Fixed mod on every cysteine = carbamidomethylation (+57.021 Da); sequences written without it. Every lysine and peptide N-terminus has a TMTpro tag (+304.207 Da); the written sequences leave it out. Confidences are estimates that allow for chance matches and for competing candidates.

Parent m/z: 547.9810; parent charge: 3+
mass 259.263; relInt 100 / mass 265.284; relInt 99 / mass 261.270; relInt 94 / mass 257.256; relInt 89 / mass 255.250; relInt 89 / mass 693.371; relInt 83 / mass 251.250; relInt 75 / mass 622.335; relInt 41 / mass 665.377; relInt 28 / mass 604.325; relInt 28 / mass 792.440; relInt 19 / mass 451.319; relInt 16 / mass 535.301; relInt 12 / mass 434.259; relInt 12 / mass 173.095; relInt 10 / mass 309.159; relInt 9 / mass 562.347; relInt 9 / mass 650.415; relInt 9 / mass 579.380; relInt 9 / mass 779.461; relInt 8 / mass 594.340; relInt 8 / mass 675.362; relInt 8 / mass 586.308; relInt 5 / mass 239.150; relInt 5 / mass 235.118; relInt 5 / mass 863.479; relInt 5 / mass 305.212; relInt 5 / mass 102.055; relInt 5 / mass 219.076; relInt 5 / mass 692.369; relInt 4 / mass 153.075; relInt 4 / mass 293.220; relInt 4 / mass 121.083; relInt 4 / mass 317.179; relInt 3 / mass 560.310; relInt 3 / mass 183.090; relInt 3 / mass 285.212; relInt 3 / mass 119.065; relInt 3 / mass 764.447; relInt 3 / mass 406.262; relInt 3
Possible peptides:
* ETSAVAEAQK	99%
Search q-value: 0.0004; Neutral mass: 1640.921 Da; Order not shown by the fragments: none
What each peak is:
- imm(E), 102.055
- cleaved tag, 305.212
- a1, 406.262
- b1, 434.259
- y1, 451.319
- b2, 535.301
- y2-NH3, 562.347
- y2, 579.380
- a3, 594.340
- b3-H2O, 604.325
- b3, 622.335
- y3, 650.415
- a4, 665.377
- b4-H2O, 675.362
- b4, 693.371
- a5, 764.447
- y4, 779.461
- b5, 792.440
- b6, 863.479

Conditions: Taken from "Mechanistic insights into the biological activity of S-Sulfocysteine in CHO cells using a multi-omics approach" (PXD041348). The origin of the sample is Cricetulus griseus. Proteolytic enzyme: trypsin. Mass spectrometer: timsTOF Pro.